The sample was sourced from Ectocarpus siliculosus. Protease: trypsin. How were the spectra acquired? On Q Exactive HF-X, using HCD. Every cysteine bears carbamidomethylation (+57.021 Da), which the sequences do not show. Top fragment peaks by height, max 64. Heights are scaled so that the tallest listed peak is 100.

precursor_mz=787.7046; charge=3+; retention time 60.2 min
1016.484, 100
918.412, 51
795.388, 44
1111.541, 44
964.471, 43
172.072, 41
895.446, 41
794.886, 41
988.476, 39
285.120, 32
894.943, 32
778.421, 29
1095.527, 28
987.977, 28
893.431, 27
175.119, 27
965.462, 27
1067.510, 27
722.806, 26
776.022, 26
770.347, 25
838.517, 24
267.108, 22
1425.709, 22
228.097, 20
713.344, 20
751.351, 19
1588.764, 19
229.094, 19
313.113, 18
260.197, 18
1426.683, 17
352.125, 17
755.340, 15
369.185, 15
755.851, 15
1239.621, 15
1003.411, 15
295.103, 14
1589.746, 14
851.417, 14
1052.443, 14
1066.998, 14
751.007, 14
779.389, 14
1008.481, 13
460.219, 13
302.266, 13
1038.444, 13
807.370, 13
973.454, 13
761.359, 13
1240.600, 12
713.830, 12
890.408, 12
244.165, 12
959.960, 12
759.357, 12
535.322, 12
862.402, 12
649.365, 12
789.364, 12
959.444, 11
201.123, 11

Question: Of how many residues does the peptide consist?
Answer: 22 residues in total.

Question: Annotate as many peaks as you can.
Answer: {"172.07": "b2", "201.12": "internal SI", "229.09": "b3", "260.20": "y2", "313.11": "b4-NH3", "535.32": "y4", "649.37": "y5", "713.34": "y12^2", "755.34": "b9-H2O", "778.42": "y6", "794.89": "y13^2", "795.39": "y13^2+i", "851.42": "y14^2", "893.43": "y7", "894.94": "y15^2", "895.45": "y15^2+i", "964.47": "y8", "987.98": "y17^2", "988.48": "y17^2+i", "1016.48": "y18^2", "1067.00": "y19^2", "1095.53": "y20^2", "1111.54": "y9", "1239.62": "y10", "1425.71": "y12", "1588.76": "y13"}

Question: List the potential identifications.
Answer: GNGTGGESIYGEKFADENFQLK - very strong

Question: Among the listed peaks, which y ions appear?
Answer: y2, y4, y5, y6, y7, y8, y9, y10, y12, y13, y14, y15, y17, y18, y19 and y20.

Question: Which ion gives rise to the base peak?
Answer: m/z 1016.484 is assigned as y18^2, that is, the last 18 residues (GGESIYGEKFADENFQLK), charge 2+.

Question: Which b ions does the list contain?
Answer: b2 and b3.

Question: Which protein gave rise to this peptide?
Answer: Peptidyl-prolyl cis-trans isomerase (Esi_0014_0052, D8LET8), residues 77 to 98.